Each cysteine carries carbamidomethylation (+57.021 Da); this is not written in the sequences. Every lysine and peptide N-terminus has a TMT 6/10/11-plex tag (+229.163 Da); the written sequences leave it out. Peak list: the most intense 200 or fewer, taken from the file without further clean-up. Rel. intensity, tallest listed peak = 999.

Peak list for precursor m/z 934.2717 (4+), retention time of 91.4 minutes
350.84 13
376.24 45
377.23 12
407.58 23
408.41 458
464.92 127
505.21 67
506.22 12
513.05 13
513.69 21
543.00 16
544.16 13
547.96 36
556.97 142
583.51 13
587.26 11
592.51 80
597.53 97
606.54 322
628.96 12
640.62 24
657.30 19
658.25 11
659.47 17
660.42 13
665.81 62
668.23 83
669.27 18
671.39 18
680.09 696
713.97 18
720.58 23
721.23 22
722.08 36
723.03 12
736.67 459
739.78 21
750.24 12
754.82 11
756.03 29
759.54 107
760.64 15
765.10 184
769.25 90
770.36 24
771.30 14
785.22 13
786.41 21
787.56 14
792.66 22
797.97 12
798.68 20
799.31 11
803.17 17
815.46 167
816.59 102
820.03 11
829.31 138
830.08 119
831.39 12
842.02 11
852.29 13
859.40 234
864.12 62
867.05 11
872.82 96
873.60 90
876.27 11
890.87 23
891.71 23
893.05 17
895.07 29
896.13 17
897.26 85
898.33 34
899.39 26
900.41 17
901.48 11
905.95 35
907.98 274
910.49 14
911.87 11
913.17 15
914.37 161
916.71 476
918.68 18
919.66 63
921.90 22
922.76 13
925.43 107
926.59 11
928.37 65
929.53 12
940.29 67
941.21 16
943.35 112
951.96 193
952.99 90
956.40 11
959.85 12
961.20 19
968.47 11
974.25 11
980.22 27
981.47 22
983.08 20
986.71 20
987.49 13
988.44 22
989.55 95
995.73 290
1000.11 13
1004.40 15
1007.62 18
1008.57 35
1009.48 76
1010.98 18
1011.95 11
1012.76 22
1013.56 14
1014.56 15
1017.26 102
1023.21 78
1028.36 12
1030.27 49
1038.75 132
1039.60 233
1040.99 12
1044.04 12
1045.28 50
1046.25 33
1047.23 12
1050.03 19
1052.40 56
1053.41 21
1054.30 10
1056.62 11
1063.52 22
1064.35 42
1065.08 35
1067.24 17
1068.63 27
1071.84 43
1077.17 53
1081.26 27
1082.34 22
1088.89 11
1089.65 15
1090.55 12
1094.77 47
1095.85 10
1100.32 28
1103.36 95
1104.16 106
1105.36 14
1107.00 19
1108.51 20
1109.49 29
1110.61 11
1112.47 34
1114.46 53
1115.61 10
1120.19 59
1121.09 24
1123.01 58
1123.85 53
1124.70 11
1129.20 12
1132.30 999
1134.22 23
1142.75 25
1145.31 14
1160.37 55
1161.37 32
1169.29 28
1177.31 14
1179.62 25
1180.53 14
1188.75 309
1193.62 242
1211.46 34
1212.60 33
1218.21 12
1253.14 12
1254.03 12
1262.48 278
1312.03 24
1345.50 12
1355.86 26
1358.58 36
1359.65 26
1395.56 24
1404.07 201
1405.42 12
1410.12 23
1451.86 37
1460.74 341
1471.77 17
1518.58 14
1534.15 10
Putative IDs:
  KIDIPSVFIGESSANSLKDEFTYEK: almost certain
Molecular formula: C159[13C]16H277N33[15N]4O51; Precursor mass error: -1.6 ppm; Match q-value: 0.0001; Protein match: E3 ubiquitin-protein ligase RNF13 (Rnf13, O54965); Organism: Mus musculus
Peaks accounted for:
376.24  y1
505.21  y2
668.23  y3
769.25  y4
759.54  y8++
995.73  y13++
1103.36  y15++
1132.30  y16++
1188.75  y17++
1262.48  y18++
1404.07  y21++
1460.74  y22++
815.46  b3
408.41  b3++
464.92  b4++
556.97  b6++
606.54  b7++
680.09  b8++
736.67  b9++
765.10  b10++
872.82  b12++
897.26  b19+++
989.55  b21+++
1193.62  b7-H2O
916.71  b13++ or y5
951.96  y12++ or b14++
377.23  y1 13C
506.22  y2 13C
669.27  y3 13C
770.36  y4 13C
816.59  b3 13C

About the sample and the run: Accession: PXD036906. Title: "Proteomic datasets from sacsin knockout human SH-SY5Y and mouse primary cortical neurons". Origin (species): Mus musculus. The proteins had been digested by trypsin. Fragmentation method: CID. The fragment scans are low resolution (about ±0.5 m/z).